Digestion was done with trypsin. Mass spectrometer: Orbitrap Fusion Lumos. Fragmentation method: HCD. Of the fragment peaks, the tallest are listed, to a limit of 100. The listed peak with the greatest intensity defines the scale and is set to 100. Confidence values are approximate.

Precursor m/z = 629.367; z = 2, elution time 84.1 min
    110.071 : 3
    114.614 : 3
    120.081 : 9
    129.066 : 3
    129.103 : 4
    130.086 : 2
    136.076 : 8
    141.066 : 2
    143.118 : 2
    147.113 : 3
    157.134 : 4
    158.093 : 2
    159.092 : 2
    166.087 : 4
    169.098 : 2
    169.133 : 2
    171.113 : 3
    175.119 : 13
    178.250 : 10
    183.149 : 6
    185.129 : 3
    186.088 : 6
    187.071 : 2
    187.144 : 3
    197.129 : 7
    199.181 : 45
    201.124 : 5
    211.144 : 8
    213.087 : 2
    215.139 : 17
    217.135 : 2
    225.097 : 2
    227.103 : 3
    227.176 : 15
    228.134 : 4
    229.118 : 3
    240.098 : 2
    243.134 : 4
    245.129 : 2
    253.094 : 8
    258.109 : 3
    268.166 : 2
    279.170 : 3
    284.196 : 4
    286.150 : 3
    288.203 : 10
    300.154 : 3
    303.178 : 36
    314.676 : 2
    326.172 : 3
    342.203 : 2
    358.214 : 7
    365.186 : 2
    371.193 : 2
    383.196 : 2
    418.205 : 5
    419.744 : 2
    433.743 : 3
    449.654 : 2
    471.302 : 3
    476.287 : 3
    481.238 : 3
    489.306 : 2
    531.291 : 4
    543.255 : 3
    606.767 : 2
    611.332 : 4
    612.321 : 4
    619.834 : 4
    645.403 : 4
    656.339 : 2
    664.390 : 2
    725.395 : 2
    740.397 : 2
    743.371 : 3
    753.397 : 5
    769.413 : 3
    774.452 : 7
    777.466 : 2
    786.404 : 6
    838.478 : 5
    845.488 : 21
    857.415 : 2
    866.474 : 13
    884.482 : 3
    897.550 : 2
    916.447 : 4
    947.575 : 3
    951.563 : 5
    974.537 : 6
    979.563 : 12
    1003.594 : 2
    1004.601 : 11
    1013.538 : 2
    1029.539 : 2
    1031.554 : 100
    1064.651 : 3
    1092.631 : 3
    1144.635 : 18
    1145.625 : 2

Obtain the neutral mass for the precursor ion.
By the relation M = (m/z − 1.00728) × 2, M is 1256.719 Da.

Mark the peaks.
1031.554 y9, 199.181 a2, 845.488 y7, 1144.635 y10, 227.176 b2, 866.474 b8, 979.563 b9, 120.081 imm F, 211.144 int. PL, 774.452 y6, 974.537 y8, 183.149 int. PL-CO, 838.478 a8, 951.563 a9, 645.403 y5, 166.087 y1, 284.196 b3, 1092.631 b10, 300.154 int. LGE, 1064.651 a10, 433.743 b8++, 171.113 int. LG, 258.109 int. GEA, 279.170 y2, 286.150 int. ER, 769.413 b7, 187.071 int. GE, 143.118 int. LG-CO, 489.306 y4, 1013.538 y9-H2O, 240.098 int. GEA-H2O, 371.193 int. LGEA

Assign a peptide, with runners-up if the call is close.
- ILGEAERPLIF: 99%